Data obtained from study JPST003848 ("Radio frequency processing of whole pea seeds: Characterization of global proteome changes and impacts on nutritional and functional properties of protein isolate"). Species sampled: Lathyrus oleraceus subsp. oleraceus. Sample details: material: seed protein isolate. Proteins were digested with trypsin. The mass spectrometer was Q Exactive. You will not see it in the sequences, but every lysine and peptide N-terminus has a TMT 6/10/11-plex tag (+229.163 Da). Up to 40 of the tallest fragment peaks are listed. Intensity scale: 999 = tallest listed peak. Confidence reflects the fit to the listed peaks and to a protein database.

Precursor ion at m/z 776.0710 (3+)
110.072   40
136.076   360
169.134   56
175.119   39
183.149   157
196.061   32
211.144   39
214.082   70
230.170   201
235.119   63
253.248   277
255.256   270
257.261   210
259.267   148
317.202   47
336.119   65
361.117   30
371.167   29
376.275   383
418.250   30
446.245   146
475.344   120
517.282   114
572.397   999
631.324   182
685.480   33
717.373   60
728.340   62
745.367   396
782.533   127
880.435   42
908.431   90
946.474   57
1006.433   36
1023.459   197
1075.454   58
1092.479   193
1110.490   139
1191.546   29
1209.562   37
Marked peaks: 136.076 imm(Y); 183.149 PI-CO internal; 211.144 PI internal; 230.170 cleaved tag; 317.202 b1; 336.119 YGD internal; 376.275 y1; 418.250 a2; 446.245 b2; 475.344 y2; 517.282 b3; 572.397 y3; 631.324 b4; 685.480 y4; 717.373 a5; 728.340 b5-NH3; 745.367 b5; 782.533 y5; 880.435 a6; 908.431 b6; 1006.433 b7-NH3; 1023.459 b7; 1092.479 b8-H2O; 1110.490 b8; 1191.546 b9-H2O; 1209.562 b9
Candidates: {"SEANNYDSVYGDPIPVK": 0.99}
Mods: only the fixed ones; Calculated mass: 2325.1894 Da; Explained intensity: 76%; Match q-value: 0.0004; Protein: Proteasome subunit alpha type (KIW84_012258, A0A9D5BHA0); Location: 117-133; Organism: Pisum sativum; Observed mass: 2325.191 Da; Order not shown by the fragments: Y10-D12